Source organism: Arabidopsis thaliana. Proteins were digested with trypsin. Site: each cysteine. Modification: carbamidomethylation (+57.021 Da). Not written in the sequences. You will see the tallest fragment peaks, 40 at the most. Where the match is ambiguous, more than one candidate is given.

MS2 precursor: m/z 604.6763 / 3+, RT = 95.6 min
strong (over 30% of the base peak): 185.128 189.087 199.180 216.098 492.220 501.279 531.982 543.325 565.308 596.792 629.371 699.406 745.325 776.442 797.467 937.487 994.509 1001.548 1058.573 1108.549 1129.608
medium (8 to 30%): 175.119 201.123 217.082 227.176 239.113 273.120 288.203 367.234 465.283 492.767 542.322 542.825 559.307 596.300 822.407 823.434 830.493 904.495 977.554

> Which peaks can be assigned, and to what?
y1 at 175.12 | y2 at 288.20 | y5 at 629.37 | y6 at 776.44 | y7 at 904.50 | y8 at 1001.55 | y8²⁺ at 501.28 | y9 at 1058.57 | y10 at 1129.61 | y10²⁺ at 565.31 | b2 at 185.13 | y8-NH3²⁺ at 492.77

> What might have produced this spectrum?
LAVSLAQAGPQFNQVLR
Confidence: very strong, 99%
Other possibilities: nothing close

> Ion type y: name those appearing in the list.
y1, y2, y5, y6, y7, y8, y9 and y10.

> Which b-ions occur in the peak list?
b2.

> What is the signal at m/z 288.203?
It is y2 at m/z 288.203: the last 2 residues (LR), charge 1+.